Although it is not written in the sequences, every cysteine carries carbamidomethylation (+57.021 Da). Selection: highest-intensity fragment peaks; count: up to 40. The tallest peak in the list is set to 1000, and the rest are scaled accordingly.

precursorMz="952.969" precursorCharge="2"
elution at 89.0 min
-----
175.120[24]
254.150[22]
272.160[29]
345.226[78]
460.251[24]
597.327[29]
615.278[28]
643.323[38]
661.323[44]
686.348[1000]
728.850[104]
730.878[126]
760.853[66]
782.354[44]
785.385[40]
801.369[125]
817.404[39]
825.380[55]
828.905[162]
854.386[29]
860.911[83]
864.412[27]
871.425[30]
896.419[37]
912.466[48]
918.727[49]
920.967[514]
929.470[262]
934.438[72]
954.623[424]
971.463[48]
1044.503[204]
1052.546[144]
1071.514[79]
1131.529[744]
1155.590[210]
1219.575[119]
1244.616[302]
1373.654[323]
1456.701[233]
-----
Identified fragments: 175.120 (y1 +R) | 345.226 (y3 +AV) | 460.251 (y4 +D) | 686.348 (y6 +PE) | 801.369 (y7 +D) | 929.470 (y8 +K) | 1044.503 (y9 +D) | 1131.529 (y10 +S) | 1244.616 (y11 +L) | 1373.654 (y12 +E) | 760.853 (y13^2+ +M(+15.99)) | 860.911 (y15^2+ +SL) | 896.419 (y16^2+ +A) | 272.160 (b3 +LAS) | 661.323 (b6 +LM(+15.99)E) | 1219.575 (b11) | 1456.701 (y13-CH4SO) | 728.850 (y13-CH4SO^2+) | 828.905 (y15-CH4SO^2+) | 254.150 (b3-H2O) | 597.327 (b6-CH4SO) | 912.466 (b9-CH4SO) | 1155.590 (b11-CH4SO) | 920.967 (precursor-CH4SO^2+)
Peptide call: LASLM(+15.99)ELSDKDPEDAVR
P(correct): 0.99
Formula: C79H133N21O31S
Matched intensity: 79%
Bond coverage: 14 of 16
Species: Toxoplasma gondii
Neutral mass: 1903.923 Da
Order not shown by the fragments: P12-E13, A15-V16

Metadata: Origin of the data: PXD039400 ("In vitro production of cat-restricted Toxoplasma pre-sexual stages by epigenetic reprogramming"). The study's record names Homo sapiens and Toxoplasma gondii RH. The sample: strain: RH AP2XII-1 mAID / AP2XI-2 mAID; material: infected human foreskin fibroblast cells; genotype: AP2XII-1 and AP2XI-2 conditional double knockdown (auxin-inducible degron); treatment: indole-3-acetic acid (AP2 depletion); time: 48 h; medium: DMEM with 10% fetal bovine serum. Protein cleavage by trypsin. Acquisition was done on Q Exactive HF.